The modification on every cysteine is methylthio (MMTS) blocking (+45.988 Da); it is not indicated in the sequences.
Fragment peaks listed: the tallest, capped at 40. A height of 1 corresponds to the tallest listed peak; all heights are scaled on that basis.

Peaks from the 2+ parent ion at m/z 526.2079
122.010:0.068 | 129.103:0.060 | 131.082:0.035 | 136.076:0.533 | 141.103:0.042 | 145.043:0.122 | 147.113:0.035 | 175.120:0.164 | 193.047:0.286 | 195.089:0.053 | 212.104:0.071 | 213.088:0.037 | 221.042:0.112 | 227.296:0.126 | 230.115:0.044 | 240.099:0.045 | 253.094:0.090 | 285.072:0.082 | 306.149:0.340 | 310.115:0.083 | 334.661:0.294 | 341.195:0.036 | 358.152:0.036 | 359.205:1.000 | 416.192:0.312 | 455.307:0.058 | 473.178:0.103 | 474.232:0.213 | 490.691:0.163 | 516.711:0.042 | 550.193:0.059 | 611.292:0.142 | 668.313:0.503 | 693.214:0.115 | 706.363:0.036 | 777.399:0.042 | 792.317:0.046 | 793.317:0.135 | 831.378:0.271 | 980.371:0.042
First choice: ACYGHDPSR
Probability: 0.99
Mods: only the fixed ones
Elemental formula: C42H62N14O14S2
Calculated monoisotopic mass: 1050.4011 Da
Error: +0.1 ppm
Intensity explained: 81%
Backbone bonds with an ion: 7 of 8
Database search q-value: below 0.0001
Peptide ends: one end was not made by the enzyme
Order taken from the database: P7-S8
Peak labels:
Y immonium: 136.076
y1: 175.120
a2: 193.047
int(GH): 195.089
int(DP): 213.088
b2: 221.042
int(HD): 253.094
y5^2: 306.149
int(GHD): 310.115
y6^2: 334.661
y3-H2O: 341.195
int(YGH): 358.152
y3: 359.205
y7^2: 416.192
int(YGHD): 473.178
y4: 474.232
y8^2: 490.691
y5: 611.292
y6: 668.313
b6: 693.214
y7: 831.378
y8: 980.371

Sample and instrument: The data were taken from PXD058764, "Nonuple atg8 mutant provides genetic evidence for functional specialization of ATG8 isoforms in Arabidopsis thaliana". Sampled organism(s): Arabidopsis thaliana. The proteins were cleaved with trypsin. Fragmentation: HCD; instrument: Orbitrap Exploris 480.